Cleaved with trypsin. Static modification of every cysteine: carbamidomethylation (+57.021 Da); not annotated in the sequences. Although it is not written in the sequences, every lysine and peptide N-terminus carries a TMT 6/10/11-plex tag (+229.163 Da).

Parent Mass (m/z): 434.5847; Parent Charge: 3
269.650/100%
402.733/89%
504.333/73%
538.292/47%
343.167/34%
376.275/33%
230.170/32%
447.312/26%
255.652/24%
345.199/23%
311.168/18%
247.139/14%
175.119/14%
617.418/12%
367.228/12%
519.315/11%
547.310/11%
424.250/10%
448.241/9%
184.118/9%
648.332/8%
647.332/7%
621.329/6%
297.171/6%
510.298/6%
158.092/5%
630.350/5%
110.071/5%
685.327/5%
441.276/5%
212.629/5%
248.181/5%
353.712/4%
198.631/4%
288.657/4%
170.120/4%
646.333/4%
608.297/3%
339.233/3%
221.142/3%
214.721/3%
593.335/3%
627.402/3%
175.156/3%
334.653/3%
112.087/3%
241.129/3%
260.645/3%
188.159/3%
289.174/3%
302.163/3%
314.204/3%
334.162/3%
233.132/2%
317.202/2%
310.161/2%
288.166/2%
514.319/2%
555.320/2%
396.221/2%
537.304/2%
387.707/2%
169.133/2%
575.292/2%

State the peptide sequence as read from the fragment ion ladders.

The precursor at m/z 434.5847, charge 3+, has a neutral mass of 1300.732 Da.

Reading the y ions from the C-terminus, with water plus a proton (19.018) as the start:
y1 376.275: +357.257 = K(+229.16)
y2 447.312: +71.037 = A
y3 504.333: +57.021 = G
y4 617.418: +113.085 = L/I
Delta mass, final y ion to intact peptide (MH+): 684.32 = residues left unassigned

b ladder as read from the N-terminus, with a proton (1.007) as the base:
b1 367.228: +366.221 = H with the terminal +229.16
b2 424.250: +57.022 = G
b3 538.292: +114.042 = N
b4 685.327: +147.035 = M(+15.99)

Sequence matched: HGNM(+15.99)LGAK (theoretical mass 1300.733 Da). These steps cannot tell L from I.

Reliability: 99%
Labelled peaks: 110.071 is immonium H, 184.118 is b(1)^2, 212.629 is b(2)^2, 230.170 is whole tag, 260.645 is b(3)-H2O^2, 269.650 is b(3)^2, 334.162 is b(4)-H2O^2, 334.653 is b(4)-NH3^2, 339.233 is a(1), 343.167 is b(4)^2, 367.228 is b(1), 376.275 is y(1), 424.250 is b(2), 447.312 is y(2), 504.333 is y(3), 510.298 is a(3), 538.292 is b(3), 617.418 is y(4), 621.329 is b(4)-CH4SO, 685.327 is b(4)